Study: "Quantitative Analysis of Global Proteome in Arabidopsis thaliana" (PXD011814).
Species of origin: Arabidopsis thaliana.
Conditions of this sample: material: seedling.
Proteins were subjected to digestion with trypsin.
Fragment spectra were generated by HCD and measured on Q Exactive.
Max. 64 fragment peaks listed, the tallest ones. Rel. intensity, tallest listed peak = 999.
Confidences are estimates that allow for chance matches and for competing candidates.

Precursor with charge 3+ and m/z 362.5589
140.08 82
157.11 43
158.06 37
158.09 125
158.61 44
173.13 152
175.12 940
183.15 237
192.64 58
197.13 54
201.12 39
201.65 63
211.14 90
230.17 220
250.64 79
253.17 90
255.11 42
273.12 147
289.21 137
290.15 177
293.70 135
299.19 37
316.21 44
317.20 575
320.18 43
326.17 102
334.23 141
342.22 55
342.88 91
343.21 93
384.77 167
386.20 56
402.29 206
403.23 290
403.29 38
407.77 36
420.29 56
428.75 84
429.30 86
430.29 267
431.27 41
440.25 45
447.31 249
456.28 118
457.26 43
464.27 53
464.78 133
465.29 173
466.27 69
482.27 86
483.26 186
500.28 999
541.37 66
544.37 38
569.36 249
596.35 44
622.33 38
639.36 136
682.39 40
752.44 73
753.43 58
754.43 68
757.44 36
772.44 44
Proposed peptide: (tmt)-SIRPLDR
Estimated confidence: firm
Lower-ranked matches: n/a
Elemental formula: C44[13C]4H85N14[15N]O13
Mass error: -0.7 ppm
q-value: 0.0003
Neutral mass: 1084.655 Da
Residues the ladder does not order: none
Peak labels:
140.08 82 unknown
157.11 43 y1-H2O
158.06 37 unknown
158.09 125 y1-NH3
158.61 44 unknown
173.13 152 unknown
175.12 940 y1
183.15 237 internal PL-CO
192.64 58 unknown
197.13 54 unknown
201.12 39 unknown
201.65 63 unknown
211.14 90 internal PL
230.17 220 tag ion
250.64 79 y4^2
253.17 90 unknown
255.11 42 unknown
273.12 147 y2-NH3
289.21 137 a1
290.15 177 y2
293.70 135 b3^2
299.19 37 unknown
316.21 44 unknown
317.20 575 b1
320.18 43 y5-NH3^2
326.17 102 internal PLD
334.23 141 unknown
342.22 55 b4^2
342.88 91 unknown
343.21 93 unknown
384.77 167 unknown
386.20 56 y3-NH3
402.29 206 a2
403.23 290 y3
403.29 38 unknown
407.77 36 unknown
420.29 56 unknown
428.75 84 unknown
429.30 86 unknown
430.29 267 b2
431.27 41 unknown
440.25 45 unknown
447.31 249 unknown
456.28 118 b6^2
457.26 43 unknown
464.27 53 unknown
464.78 133 unknown
465.29 173 unknown
466.27 69 unknown
482.27 86 y4-H2O
483.26 186 y4-NH3
500.28 999 y4
541.37 66 unknown
544.37 38 unknown
569.36 249 b3-NH3
596.35 44 unknown
622.33 38 unknown
639.36 136 y5-NH3
682.39 40 unknown
752.44 73 y6-NH3
753.43 58 unknown
754.43 68 unknown
757.44 36 unknown
772.44 44 unknown